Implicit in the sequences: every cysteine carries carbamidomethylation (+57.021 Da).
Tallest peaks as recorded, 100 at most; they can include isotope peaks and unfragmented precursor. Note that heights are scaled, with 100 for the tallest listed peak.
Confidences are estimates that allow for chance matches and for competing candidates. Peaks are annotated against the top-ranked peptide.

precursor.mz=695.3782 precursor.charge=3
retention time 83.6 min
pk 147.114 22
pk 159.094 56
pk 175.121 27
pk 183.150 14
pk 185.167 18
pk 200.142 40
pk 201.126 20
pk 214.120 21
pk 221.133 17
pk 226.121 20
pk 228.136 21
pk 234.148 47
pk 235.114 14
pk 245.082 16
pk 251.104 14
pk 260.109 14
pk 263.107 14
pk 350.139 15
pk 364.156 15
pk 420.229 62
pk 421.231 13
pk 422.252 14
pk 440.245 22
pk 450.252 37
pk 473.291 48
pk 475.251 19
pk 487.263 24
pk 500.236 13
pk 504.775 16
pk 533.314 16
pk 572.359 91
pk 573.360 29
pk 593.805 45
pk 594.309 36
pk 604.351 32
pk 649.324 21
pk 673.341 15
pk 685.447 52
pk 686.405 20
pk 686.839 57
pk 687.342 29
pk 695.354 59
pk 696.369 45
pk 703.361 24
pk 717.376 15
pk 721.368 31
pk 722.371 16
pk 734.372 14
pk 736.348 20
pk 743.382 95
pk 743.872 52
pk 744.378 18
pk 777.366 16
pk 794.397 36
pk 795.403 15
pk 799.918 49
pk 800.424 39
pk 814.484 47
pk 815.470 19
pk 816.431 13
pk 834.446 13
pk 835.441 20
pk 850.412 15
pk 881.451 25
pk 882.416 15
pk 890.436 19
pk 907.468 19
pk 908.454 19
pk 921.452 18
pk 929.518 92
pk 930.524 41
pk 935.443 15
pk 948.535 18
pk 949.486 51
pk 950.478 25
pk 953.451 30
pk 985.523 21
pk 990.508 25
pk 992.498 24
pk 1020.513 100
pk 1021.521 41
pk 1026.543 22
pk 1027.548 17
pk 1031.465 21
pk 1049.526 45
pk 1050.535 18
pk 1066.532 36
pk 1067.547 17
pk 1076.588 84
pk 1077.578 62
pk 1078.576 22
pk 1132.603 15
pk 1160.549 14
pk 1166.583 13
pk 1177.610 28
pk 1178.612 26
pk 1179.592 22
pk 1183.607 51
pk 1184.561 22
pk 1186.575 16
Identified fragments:
175.121  y1 +R
473.291  y4 +NIA
572.359  y5 +V
685.447  y6 +I
814.484  y7 +E
929.518  y8 +D
1076.588  y9 +F
1177.610  y10 +T
985.523  y17^2+
228.136  b2 +NI
794.397  b7
907.468  b8 +I
504.775  b9^2+ +T
834.446  y15-H2O^2+
777.366  b7-NH3
890.436  b8-NH3
990.508  b9-H2O
200.142  a2
364.156  int(TFD)
422.252  int(IK(carb)H)
573.360  y5 M+1
795.403  b7 M+1
930.524  y8 M+1
1178.612  y10 M+1
Possible identities:
#1 NIK(carb)HSGNITFDEIVNIAR (fairly high, 90%)
Mods: carbamylation on K3
Calculated mass: 2083.0811 Da
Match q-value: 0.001
Source protein: Large ribosomal subunit protein uL11 (RPL12, P30050)
Protein positions: 97-114
Species: Homo sapiens

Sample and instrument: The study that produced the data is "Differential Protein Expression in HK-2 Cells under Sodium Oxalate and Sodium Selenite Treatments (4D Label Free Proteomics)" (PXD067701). The sample was taken from Homo sapiens. Conditions of this sample: strain: HK-2; material: cells. The peptides come from proteins digested with trypsin. Acquired on Q Exactive with HCD.